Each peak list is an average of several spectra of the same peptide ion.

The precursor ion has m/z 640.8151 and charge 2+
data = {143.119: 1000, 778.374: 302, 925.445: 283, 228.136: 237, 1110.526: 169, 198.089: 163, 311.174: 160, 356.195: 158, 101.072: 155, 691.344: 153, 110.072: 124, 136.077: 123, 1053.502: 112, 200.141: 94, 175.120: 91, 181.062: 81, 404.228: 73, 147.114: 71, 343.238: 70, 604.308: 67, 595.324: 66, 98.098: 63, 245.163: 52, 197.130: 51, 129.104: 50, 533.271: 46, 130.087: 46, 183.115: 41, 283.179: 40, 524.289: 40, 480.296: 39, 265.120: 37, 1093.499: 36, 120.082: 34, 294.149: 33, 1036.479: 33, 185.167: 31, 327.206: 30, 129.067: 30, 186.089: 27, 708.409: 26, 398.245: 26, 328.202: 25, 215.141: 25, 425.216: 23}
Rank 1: [Carbamidomethyl]-LGQFSSAETQR (confidence 99%)
Chemical formula: C53H85N17O20 | Bond coverage: 9 of 10 | Organism: Escherichia coli
Labelled peaks:
- y1, 175.120
- y3, 404.228
- y4, 533.271
- y5, 604.308
- y6, 691.344
- y7, 778.374
- y8, 925.445
- y9, 1053.502
- y10, 1110.526
- b2, 228.136
- b3, 356.195
- y9-NH3, 1036.479
- y10-NH3, 1093.499
- a1, 143.119
- a2, 200.141
- a3, 328.202
- int. GQ, 186.089
- imm. Q, 101.072
- imm. F, 120.082

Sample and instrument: Organism of origin: Escherichia coli. Method used for fragmentation: HCD.